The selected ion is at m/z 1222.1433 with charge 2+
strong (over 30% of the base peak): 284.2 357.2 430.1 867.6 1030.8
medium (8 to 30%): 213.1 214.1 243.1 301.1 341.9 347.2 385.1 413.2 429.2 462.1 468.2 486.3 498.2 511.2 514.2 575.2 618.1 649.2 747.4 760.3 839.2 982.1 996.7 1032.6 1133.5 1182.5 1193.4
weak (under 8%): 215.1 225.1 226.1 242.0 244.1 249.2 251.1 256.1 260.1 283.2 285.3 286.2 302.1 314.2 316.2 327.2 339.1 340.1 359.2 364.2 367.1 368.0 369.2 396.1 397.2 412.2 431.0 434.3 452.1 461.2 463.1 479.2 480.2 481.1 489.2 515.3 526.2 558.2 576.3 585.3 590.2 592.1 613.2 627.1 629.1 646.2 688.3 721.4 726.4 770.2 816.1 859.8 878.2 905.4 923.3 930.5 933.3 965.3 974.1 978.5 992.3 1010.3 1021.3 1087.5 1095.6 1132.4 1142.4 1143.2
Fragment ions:
- 260.1: y2
- 347.2: y3
- 462.1: y4
- 575.2: y5
- 688.3: y6
- 930.5: y8
- 213.1: b2
- 284.2: b3
- 397.2: b4
- 498.2: b5
- 760.3: b7
- 243.1: y2-NH3
- 747.4: y14-H2O++
- 480.2: b5-H2O
- 256.1: a3
- 369.2: a4
Matches:
  VIALTFDDGPNPATTNQILDSLK [99%]
Modifications: none | Calculated mass: 2442.2642 Da | Precursor error: +3.2 ppm | Cleavages seen: 11 of 22 | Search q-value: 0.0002 | Protein match: Peptidoglycan-N-acetylmuramic acid deacetylase PdaC (pdaC, O34798) | Observed mass: 2442.272 Da | Residues the ladder does not order: V1-I2, F6-D7, D8-T15, N16-Q17, L22-K23

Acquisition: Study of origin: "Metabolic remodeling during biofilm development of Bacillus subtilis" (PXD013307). Species: Bacillus subtilis subsp. subtilis NCIB 3610 = ATCC 6051 = DSM 10. Experimental condition: strain: NCIB 3610; material: pellicle biofilm cells; time: 28 h. The protease used was trypsin. Note that fragmentation was by HCD. Expect fragment mass errors of up to 0.5 m/z.